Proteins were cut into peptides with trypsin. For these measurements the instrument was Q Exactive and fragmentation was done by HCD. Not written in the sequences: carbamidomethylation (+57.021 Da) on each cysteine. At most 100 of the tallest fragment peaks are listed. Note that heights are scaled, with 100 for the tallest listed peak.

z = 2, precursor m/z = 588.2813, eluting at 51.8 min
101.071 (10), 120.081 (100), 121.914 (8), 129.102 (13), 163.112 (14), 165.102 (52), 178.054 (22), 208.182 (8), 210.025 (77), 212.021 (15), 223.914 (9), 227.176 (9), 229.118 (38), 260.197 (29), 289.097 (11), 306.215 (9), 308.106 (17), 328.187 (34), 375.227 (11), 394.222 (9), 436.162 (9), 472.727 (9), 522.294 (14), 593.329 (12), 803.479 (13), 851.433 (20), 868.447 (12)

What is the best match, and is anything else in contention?
FCQFAFDLK
Estimated probability: 0.99

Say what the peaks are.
{"101.071": "immonium Q", "120.081": "immonium F", "129.102": "y1-H2O", "260.197": "y2", "308.106": "b2", "375.227": "y3", "436.162": "b3", "522.294": "y4", "593.329": "y5", "851.433": "y7-NH3", "868.447": "y7"}

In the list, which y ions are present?
y2, y3, y4, y5 and y7.